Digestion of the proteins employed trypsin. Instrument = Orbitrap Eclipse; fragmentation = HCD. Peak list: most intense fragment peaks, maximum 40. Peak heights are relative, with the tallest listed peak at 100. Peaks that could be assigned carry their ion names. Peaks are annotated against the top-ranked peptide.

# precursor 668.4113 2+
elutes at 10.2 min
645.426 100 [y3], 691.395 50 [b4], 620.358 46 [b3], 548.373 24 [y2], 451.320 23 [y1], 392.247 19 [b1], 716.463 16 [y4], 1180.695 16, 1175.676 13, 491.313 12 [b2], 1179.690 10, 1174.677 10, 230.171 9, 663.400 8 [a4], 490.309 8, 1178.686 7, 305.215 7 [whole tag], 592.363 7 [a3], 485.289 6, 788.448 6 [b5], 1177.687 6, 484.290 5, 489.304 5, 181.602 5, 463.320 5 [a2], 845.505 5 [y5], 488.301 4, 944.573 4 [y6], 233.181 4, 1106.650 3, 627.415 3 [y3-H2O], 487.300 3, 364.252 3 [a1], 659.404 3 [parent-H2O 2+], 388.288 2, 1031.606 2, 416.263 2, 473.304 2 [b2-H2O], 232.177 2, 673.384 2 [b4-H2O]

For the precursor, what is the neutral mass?
Neutral mass: 1334.808 Da; formula: (m/z − 1.00728) × 2.

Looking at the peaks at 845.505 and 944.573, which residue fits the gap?
Gap: 99.068 | Match: valine (V) | Residue mass: 99.068

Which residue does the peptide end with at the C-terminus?
Lysine, i.e. K.

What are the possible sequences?
[+304.2071]-SVEAPPK[+304.2071], 0.99

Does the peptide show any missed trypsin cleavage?
None present.

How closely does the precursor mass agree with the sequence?
With a calculated m/z of 668.4100, the error comes to +1.9 ppm.

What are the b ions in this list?
b1, b2, b3, b4 and b5.

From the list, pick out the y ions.
y1, y2, y3, y4, y5 and y6.